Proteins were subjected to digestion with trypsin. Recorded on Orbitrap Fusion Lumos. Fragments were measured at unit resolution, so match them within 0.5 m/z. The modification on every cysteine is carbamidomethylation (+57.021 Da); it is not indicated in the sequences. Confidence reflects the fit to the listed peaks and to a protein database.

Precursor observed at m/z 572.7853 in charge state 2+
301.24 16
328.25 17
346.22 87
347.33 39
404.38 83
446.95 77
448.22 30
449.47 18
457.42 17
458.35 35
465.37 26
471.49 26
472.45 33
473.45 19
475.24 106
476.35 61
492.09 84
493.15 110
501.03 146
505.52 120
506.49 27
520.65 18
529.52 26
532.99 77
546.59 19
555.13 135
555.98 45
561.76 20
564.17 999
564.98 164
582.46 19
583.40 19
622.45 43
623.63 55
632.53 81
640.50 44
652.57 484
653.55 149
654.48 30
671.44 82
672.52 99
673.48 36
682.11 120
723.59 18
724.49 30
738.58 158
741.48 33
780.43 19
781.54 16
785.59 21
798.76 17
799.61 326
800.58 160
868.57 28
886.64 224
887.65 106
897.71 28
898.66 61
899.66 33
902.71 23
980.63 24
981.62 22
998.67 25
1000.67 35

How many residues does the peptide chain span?
11 residues long.

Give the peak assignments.
  404.38 y4
  505.52 y5
  652.57 y6
  799.61 y7
  886.64 y8
  1000.67 y9
  501.03 y9²⁺
  529.52 y10²⁺
  346.22 b4
  493.15 b5
  640.50 b6
  741.48 b7
  998.67 b10
  492.09 y9-H2O²⁺
  475.24 b5-H2O
  622.45 b6-H2O
  724.49 b7-NH3
  980.63 b10-H2O
  465.37 a5
  564.17 precursor-H2O²⁺
  506.49 y5 iso1
  653.55 y6 iso1
  800.58 y7 iso1
  887.65 y8 iso1

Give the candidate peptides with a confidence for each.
{"SGNSFFTGSLK": "99%"}

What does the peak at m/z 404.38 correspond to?
Ion y4 is the peak at m/z 404.38: the last 4 residues (GSLK), charge 1+.

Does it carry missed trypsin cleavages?
There are none.

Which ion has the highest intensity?
It is precursor-H2O²⁺ at m/z 564.17: the whole peptide after loss of water.

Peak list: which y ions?
y4, y5, y6, y7, y8, y9 and y10.